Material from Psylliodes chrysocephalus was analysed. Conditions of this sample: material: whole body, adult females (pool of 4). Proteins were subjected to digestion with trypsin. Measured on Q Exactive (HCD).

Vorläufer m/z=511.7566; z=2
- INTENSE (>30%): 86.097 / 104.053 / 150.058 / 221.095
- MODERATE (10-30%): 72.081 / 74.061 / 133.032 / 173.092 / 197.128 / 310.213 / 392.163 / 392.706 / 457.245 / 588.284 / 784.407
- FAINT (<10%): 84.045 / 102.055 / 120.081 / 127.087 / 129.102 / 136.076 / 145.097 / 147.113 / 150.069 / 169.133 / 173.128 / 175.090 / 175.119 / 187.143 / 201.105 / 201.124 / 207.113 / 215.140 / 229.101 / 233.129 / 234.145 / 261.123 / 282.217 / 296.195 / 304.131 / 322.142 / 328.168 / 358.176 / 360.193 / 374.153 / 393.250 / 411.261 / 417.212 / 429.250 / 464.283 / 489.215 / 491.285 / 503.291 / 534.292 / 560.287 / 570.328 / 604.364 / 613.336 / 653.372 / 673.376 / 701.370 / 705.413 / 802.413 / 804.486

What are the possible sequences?
#1 MPYPVITAM (confident, 99%)

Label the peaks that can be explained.
y1 = 150.06, Imm-L/I = 86.10, Imm-M = 104.05, y2 = 221.10, b5 = 588.28, PV internal = 197.13, TA internal = 173.09, b3 = 392.16, Imm-V = 72.08, PVI internal = 310.21, b7-H2O = 784.41, PYPV internal = 457.25, Imm-T = 74.06, PY internal = 261.12, PV-CO internal = 169.13, Imm-Y = 136.08, TA-CO internal = 145.10, b6 = 701.37, PYPVI internal = 570.33, a5 = 560.29, PY-CO internal = 233.13, a6 = 673.38, IT internal = 215.14, PVIT internal = 411.26, PYP internal = 358.18, IT-CO internal = 187.14, y3 = 322.14, b4 = 489.22, b2 = 229.10, YPV internal = 360.19, b7 = 802.41, y5 = 534.29, a2 = 201.11, y4-H2O = 417.21, y6-H2O = 613.34, y3-H2O = 304.13, b3-H2O = 374.15

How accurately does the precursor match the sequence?
Calc. m/z 511.7561, error +1.0 ppm.

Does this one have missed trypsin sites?
None.

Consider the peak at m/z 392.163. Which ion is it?
That peak, m/z 392.163, is b3: the first 3 residues (MPY), charge 1+.